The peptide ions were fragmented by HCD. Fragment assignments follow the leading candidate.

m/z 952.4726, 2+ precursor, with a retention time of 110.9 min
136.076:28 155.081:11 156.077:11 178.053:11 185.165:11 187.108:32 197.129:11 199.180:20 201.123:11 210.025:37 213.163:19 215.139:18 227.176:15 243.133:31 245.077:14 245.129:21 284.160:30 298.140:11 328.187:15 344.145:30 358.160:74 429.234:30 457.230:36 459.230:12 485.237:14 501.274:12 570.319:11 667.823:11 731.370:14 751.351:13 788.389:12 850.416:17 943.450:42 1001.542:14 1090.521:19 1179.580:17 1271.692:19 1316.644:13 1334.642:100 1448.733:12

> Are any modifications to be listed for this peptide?
No.

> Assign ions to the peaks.
156.077 y(1) +H; 485.237 y(4) +TID; 731.370 y(6) +FV; 943.450 y(8) +PD; 1090.521 y(9) +F; 1334.642 y(11) +PF; 667.823 y(11)²⁺; 243.133 b(2) +IE; 358.160 b(3) +D; 457.230 b(4) +V; 570.319 b(5) +L; 1316.644 y(11)-H2O; 215.139 a(2); 429.234 a(4); 201.123 int. VT; 245.077 int. ED; 245.129 int. PF; 328.187 int. DVL; 344.145 int. EDV

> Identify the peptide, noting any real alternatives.
IEDVLPFFPDFVTIDH
Probability: 0.90
Alternative assignments: none

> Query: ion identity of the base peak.
At m/z 1334.642 the ion is y(11), which denotes the last 11 residues (PFFPDFVTIDH), charge 1+.

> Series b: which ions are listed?
b2, b3, b4 and b5.

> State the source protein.
Vacuolar protein sorting-associated protein 18 homolog (VPS18, Q9P253), residues 785 to 800.

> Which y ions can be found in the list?
y1, y4, y6, y8, y9 and y11.